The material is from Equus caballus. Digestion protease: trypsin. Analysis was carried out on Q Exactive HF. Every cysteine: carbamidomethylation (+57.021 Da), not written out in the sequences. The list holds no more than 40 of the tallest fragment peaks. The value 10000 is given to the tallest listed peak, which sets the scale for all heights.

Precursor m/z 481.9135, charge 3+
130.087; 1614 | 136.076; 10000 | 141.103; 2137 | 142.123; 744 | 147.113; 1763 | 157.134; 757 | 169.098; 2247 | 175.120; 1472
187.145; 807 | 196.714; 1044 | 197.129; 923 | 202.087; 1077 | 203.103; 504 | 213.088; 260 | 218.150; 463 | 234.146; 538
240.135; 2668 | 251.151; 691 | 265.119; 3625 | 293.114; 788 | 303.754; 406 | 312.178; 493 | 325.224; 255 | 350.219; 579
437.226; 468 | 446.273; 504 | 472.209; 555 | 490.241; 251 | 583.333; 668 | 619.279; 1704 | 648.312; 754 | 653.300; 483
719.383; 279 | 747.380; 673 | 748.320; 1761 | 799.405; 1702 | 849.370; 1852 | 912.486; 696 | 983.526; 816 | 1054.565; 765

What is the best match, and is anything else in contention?
YEPAAISEHGNKK [0.99]

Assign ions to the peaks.
y1-17 130.087; immonium Y 136.076; internal-PA-28 141.103; y1 147.113; internal-PA 169.098; internal-PAA 240.135; a2 265.119; b2 293.114; internal-HGNK 437.226; y4 446.273; y5 583.333; y7 799.405; y8 912.486; y9 983.526; y10 1054.565

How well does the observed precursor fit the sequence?
Calculated m/z: 481.9124; error: +2.3 ppm.

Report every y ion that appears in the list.
y1, y4, y5, y7, y8, y9 and y10.

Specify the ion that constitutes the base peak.
Ion: immonium Y. m/z: 136.076. Corresponds to the immonium ion of tyrosine.

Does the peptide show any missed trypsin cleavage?
1 altogether: after K12.